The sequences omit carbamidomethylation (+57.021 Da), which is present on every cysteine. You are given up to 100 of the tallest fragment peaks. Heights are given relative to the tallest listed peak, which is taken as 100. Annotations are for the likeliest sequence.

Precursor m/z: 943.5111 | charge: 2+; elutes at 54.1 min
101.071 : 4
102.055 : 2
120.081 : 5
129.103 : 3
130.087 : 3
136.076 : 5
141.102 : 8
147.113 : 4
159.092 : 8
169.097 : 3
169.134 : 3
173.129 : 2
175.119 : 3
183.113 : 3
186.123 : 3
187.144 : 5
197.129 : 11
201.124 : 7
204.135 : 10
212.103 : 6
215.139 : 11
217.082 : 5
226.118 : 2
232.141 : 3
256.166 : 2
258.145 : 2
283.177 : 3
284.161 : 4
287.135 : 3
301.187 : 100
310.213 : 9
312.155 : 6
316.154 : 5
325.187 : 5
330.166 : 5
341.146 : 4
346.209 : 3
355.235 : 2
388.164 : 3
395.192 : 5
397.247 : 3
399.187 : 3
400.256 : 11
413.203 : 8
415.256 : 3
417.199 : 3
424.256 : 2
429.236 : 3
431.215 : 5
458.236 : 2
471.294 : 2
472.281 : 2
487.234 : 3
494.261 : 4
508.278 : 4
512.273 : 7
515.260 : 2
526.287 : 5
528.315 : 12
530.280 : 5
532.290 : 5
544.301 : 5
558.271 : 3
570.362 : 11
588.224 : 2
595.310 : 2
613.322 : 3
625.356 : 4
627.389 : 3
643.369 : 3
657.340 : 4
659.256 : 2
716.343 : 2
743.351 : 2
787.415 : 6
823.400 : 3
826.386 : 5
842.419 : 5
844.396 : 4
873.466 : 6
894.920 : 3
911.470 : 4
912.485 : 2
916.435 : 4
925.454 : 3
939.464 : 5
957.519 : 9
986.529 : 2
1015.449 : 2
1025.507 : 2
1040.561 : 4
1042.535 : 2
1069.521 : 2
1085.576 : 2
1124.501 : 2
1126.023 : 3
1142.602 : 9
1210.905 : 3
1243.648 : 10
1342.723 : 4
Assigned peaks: 147.113 -> y1, 471.294 -> y5, 957.519 -> y9, 1085.576 -> y10, 1243.648 -> y12, 1342.723 -> y13, 215.139 -> b2, 415.256 -> b4, 544.301 -> b5, 643.369 -> b6, 986.529 -> b10, 1142.602 -> b11, 129.103 -> y1-18, 130.087 -> y1-17, 613.322 -> y12-18(2+), 197.129 -> b2-18, 310.213 -> b3-18, 397.247 -> b4-18, 526.287 -> b5-18, 625.356 -> b6-18, 187.144 -> a2, 258.145 -> int. VTG, 287.135 -> int. TGQ, 312.155 -> int. LSE-18, 325.187 -> int. GAVP, 330.166 -> int. LSE, 417.199 -> int. SEVT, 429.236 -> int. LSEV, 431.215 -> int. TLSE, 487.234 -> int. GK(fo)CL, 101.071 -> Q immonium, 102.055 -> E immonium
Top hit: LTLSEVTGQGK(fo)CLGAVPK (90%)
Modified residues: formylation on K11
Elemental formula: C81H140N22O27S
Precursor mass error: +5.2 ppm
Share of listed intensity explained: 29%
Bond coverage: 10 of 17
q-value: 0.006
Taxon: Mus musculus
Observed mass: 1885.008 Da

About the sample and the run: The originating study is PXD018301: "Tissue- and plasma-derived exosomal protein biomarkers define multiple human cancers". Species listed for the study: Homo sapiens and Mus musculus. Sample details: strain: AsPC-1 (pancreatic cancer cell line); material: exosomes from cell culture supernatant; extract: sequential ultracentrifugation, tryptic digest. Enzymatic digestion was performed using trypsin. Note that fragmentation was by HCD.